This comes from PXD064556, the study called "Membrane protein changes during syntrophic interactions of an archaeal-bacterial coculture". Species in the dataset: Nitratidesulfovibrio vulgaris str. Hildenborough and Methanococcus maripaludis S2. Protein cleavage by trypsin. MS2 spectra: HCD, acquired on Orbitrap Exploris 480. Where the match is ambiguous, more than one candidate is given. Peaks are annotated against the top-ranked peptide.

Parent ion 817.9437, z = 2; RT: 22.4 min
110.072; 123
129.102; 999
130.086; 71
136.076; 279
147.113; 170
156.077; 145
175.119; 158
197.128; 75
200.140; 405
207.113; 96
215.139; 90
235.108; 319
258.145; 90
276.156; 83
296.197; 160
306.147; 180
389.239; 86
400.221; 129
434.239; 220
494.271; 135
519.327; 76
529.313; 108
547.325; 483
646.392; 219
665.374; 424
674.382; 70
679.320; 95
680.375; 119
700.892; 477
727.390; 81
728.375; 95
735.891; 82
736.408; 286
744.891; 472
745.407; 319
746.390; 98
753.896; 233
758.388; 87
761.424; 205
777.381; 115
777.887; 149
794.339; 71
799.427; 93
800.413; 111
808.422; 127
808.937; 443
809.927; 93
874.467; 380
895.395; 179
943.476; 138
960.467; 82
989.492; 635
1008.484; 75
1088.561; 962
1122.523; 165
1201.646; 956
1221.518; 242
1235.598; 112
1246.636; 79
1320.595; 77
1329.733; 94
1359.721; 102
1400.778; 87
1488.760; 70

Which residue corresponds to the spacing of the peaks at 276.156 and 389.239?
Measured gap 113.083 versus residue mass 113.084: a match to leucine or isoleucine (L/I).

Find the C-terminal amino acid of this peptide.
The residue is lysine (K).

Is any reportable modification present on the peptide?
None.

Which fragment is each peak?
147.113: y1 +K | 276.156: y2 +E | 389.239: y3 +L | 674.382: y5 +RE | 874.467: y7 +EA | 989.492: y8 +D | 1088.561: y9 +V | 1201.646: y10 +L | 1329.733: y11 +K | 665.374: y11(2+) | 1400.778: y12 +A | 700.892: y12(2+) | 736.408: y13(2+) +A | 235.108: b2 +YA | 306.147: b3 +A | 434.239: b4 +K | 547.325: b5 +L | 646.392: b6 +V | 761.424: b7 +D | 1246.636: b11 | 1359.721: b12 +L | 680.375: b12(2+) | 1488.760: b13 +E | 744.891: b13(2+) | 129.102: y1-H2O | 130.086: y1-NH3 | 258.145: y2-H2O | 529.313: b5-H2O | 943.476: b9-H2O | 735.891: b13-H2O(2+) | 207.113: a2 | 519.327: a5 | 808.937: prec-H2O(2+) | 200.140: int(AK) | 136.076: immonium Y

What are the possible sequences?
YAAKLVDEARELEK, 99%